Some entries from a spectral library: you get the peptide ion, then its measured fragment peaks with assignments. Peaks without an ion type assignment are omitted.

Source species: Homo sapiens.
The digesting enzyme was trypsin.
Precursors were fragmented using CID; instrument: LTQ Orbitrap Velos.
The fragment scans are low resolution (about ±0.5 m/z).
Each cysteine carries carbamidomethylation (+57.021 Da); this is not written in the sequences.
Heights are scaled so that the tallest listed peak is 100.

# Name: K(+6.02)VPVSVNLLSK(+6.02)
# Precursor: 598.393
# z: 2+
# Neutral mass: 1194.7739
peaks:
234.33 (7) = b2
481.97 (49) = y9(2+)
531.45 (25) = y10(2+)
580.48 (9) = y5
581.63 (3) = y5 isotope
589.45 (18) = parent-H2O(2+)
766.66 (9) = y7
865.67 (3) = y8
962.73 (100) = y9
963.68 (7) = y9 isotope
1061.76 (10) = y10
//
Posterior probability: 0.95

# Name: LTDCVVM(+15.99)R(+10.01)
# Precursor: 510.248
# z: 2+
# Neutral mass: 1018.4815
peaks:
185.22 (12) = y1
187.26 (9) = a2
215.21 (16) = b2
332.39 (13) = y2
431.48 (35) = y3
453.72 (27) = y7(2+)
530.38 (17) = y4
589.38 (14) = b5
688.50 (10) = b6
690.47 (25) = y5
805.49 (100) = y6
806.52 (17) = y6 isotope
835.49 (11) = b7
906.54 (11) = y7
//
Posterior probability: 0.99

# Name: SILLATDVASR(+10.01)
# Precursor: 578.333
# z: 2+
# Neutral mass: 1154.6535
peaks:
272.34 (10) = y2
314.42 (13) = b3
427.45 (14) = b4
469.53 (7) = y9-H2O(2+)
478.47 (18) = y9(2+)
498.49 (11) = b5
557.49 (20) = y5
569.42 (100) = parent-H2O(2+)
658.53 (30) = y6
729.55 (35) = y7
842.64 (22) = y8
884.63 (19) = b9
955.67 (16) = y9
//
Posterior probability: 0.99